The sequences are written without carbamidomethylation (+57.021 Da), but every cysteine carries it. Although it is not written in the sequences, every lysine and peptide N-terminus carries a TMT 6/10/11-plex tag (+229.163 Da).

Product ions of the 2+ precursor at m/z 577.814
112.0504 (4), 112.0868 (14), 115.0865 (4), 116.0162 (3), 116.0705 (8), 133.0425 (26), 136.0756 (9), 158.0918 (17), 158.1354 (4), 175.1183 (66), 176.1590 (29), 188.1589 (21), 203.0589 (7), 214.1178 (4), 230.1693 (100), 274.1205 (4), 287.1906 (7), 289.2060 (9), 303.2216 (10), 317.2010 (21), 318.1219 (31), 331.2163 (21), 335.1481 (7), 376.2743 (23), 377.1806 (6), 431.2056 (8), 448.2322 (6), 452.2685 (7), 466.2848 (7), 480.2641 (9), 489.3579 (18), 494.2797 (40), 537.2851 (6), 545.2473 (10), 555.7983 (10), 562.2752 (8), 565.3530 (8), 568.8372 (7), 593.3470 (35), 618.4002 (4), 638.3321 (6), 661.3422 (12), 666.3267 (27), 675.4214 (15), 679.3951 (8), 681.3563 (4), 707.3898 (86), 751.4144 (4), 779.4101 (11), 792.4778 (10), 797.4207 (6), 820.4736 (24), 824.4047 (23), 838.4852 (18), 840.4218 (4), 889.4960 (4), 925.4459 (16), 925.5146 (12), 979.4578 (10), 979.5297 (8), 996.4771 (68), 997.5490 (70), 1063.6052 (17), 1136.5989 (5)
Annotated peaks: 175.1183 = y1 +R; 335.1481 = y2 +C; 448.2322 = y3 +L; 562.2752 = y4 +N; 661.3422 = y5 +V; 824.4047 = y6 +Y; 331.2163 = b1 +T; 494.2797 = b2 +Y; 593.3470 = b3 +V; 707.3898 = b4 +N; 820.4736 = b5 +L; 158.0918 = y1-17; 318.1219 = y2-17; 431.2056 = y3-17; 545.2473 = y4-17; 303.2216 = a1; 466.2848 = a2; 565.3530 = a3; 679.3951 = a4; 792.4778 = a5; 377.1806 = YVN internal; 112.0868 = imm. R-17; 133.0425 = imm. C(cam); 136.0756 = imm. Y; 230.1693 = tag ion
Ranked matches:
#1 TYVNLCR 99%
Mods: only the fixed ones
Monoisotopic mass: 1153.6117 Da
Cleavages seen: 6 of 6
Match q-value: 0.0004
Source protein: Kazal-like domain-containing protein (NEMVEDRAFT_v1g107573, A7S7E5)
Location: 414-420
Organism: Nematostella vectensis
Measured neutral mass: 1153.613 Da
Stretches of unproven order: none

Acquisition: Species of origin: Nematostella vectensis. Experimental condition: material: decellularized mesoglea (extracellular matrix). Enzyme used for proteolysis: trypsin. Acquired on Q Exactive.